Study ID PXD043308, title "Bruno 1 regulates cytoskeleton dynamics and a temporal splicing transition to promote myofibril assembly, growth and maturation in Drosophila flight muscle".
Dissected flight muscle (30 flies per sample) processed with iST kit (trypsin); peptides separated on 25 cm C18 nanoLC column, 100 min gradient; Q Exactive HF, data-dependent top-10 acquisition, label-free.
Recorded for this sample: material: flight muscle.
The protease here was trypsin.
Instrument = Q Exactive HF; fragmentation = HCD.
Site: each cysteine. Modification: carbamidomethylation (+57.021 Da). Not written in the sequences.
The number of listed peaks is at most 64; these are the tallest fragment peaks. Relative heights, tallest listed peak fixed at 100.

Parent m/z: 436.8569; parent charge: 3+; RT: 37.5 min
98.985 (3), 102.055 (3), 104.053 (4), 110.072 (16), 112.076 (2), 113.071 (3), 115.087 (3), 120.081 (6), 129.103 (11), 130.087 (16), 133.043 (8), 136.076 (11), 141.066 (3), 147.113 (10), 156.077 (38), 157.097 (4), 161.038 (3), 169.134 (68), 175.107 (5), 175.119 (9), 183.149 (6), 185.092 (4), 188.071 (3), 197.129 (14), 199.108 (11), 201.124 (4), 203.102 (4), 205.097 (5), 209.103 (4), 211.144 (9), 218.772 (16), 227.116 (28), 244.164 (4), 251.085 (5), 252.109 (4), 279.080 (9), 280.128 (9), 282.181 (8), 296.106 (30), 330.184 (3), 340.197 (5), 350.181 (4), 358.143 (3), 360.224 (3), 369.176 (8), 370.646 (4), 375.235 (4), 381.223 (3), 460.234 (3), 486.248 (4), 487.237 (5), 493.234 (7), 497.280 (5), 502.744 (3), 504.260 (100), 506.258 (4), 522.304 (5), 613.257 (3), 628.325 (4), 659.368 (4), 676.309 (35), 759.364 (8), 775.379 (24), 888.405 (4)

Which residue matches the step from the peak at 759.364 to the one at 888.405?
Taking the difference yields 129.041, in agreement with glutamate (E), residue mass 129.043.

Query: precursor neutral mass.
1307.549 Da, from (m/z − 1.00728) × 3.

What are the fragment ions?
147.113 y1, 360.224 y3, 497.280 y4, 628.325 y5, 759.364 y6, 888.405 y7, 493.234 y8^2, 129.103 y1-H2O, 130.087 y1-NH3, 133.043 a1, 296.106 a2, 102.055 imm(E), 104.053 imm(M), 110.072 imm(H), 136.076 imm(Y)

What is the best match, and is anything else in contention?
CYPEMMHNVK (confidence 99%)